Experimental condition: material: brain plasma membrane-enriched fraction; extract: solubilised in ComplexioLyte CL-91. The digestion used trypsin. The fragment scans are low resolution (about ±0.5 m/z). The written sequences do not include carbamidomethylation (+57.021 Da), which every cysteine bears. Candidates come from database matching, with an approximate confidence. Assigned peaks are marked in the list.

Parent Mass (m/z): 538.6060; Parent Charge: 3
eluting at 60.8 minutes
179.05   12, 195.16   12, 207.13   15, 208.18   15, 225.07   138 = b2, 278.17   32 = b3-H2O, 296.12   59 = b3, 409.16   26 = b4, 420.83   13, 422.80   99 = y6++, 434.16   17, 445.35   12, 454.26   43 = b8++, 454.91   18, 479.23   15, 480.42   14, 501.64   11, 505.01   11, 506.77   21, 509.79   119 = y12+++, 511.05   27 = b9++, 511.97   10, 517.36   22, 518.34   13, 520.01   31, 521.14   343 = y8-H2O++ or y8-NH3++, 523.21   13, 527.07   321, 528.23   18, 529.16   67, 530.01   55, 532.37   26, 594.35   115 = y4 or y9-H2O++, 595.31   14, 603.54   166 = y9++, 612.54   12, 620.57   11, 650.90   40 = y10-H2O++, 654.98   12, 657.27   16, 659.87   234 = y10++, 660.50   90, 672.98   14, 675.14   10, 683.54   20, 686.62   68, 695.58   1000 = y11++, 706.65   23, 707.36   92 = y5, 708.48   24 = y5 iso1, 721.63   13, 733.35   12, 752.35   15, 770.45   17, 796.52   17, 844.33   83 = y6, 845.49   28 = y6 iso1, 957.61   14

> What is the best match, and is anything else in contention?
SHAIFTIHLCQMR [99%]